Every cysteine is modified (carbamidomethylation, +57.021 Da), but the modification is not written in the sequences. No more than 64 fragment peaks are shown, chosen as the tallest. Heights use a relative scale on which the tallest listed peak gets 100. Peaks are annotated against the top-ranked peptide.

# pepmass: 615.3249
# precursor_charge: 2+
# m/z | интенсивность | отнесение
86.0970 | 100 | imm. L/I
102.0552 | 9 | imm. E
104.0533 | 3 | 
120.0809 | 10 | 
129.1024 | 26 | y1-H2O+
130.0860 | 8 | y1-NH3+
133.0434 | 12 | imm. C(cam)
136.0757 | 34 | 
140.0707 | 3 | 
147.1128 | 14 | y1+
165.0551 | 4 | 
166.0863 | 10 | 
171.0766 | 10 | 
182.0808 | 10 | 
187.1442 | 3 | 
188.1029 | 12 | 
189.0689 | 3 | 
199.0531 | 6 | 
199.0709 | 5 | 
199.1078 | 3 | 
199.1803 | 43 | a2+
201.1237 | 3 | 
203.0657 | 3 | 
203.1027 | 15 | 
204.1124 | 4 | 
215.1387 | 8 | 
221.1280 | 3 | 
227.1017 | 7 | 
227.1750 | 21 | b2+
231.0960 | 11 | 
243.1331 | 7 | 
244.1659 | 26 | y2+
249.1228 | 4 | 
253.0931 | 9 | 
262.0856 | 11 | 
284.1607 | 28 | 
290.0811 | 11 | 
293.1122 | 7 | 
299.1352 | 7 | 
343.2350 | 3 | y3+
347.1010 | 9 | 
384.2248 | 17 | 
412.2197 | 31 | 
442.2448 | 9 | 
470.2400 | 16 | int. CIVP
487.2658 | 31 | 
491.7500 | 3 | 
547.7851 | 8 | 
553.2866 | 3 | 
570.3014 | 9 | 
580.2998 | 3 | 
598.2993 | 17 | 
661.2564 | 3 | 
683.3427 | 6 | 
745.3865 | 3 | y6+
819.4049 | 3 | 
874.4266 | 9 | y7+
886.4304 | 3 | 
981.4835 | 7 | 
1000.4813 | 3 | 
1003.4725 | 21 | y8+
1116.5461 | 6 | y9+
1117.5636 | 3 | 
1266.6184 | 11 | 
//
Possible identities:
#1 ILEEECIVPK: confident
Modifications: only the fixed ones; Error: -1.7 ppm; Cleavages seen: 7 of 9; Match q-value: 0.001; From protein: Myosin motor domain-containing protein (NEMVEDRAFT_v1g4553, A7RUF9); Position in protein: 8-17; Neutral mass: 1228.635 Da; Order taken from the database: E5-I7

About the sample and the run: Sample species: Nematostella vectensis. Digest: trypsin. The mass spectrometer was Q Exactive. Fragments with a clear isotope pattern were recalculated as singly charged ions.